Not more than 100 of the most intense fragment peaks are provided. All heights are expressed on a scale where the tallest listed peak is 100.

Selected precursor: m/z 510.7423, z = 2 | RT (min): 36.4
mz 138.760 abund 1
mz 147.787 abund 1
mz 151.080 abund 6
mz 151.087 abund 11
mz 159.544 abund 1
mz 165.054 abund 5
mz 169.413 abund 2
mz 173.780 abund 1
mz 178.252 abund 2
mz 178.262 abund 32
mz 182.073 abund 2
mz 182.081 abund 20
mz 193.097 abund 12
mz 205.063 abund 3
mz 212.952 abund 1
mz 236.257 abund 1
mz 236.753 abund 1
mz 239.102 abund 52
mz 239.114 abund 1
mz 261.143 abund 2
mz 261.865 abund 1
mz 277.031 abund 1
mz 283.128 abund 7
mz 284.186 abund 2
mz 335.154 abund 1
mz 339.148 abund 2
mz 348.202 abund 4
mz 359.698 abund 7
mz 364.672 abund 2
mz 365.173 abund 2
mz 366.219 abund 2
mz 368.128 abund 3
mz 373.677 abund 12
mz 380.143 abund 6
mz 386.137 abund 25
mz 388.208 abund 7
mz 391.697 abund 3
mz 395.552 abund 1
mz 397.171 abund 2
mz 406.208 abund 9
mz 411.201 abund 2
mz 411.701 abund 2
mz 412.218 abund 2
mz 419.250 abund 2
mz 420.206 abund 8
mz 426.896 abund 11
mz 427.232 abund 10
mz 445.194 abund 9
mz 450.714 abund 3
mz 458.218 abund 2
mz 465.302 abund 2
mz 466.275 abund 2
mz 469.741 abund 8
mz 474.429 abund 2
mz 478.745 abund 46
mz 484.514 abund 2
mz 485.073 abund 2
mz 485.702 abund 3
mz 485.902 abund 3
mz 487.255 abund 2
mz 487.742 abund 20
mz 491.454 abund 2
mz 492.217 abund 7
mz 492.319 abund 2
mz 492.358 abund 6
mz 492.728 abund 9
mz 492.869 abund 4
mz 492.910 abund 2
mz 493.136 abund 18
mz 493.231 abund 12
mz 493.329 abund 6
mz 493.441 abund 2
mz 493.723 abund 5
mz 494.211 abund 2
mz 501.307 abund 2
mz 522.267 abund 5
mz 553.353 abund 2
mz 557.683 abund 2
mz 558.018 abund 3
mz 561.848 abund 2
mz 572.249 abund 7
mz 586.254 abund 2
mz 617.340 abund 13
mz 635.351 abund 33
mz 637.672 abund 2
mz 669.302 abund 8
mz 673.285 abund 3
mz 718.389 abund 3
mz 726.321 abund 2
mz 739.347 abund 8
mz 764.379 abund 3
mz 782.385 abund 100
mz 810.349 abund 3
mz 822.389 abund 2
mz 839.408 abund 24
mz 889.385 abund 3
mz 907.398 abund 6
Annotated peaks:
782.385 b7
239.102 y2
478.745 prec-CH4SO^2+
635.351 b6
386.137 y3
839.408 b8
182.081 y1
617.340 b6-H2O
445.194 y8-H2O^2+
420.206 b8^2+
669.302 internal-PHSSIM[+15.9949]
907.398 y8
522.267 b5
348.202 b3
889.385 y8-H2O
764.379 b7-H2O
391.697 b7^2+
718.389 b7-CH4SO
810.349 y7
673.285 y6
205.063 internal-M[+15.9949]G
368.128 y3-H2O
586.254 y5
411.701 b8-H2O^2+ M+1
411.201 b8-H2O^2+
Putative IDs:
1) IPHSSIM[+15.9949]GY - 99%
Elemental formula: C45H69N11O14S
Theoretical neutral mass: 1019.4746 Da
Intensity explained: 54%
Protein: Blood group Rh(D) polypeptide (RHD, Q02161)
Protein positions: 322-330
Measured neutral mass: 1019.470 Da
Stretches of unproven order: none

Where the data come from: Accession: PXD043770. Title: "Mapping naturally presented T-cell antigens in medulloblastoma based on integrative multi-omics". Organism: Homo sapiens. Experimental condition: material: brain tumor tissue; clinical group: medulloblastoma; extract: HLA class I immunoprecipitation (W6/32). A protease was not used on the sample before the peptides were measured. Acquisition details: instrument Orbitrap Fusion Lumos, fragmentation CID.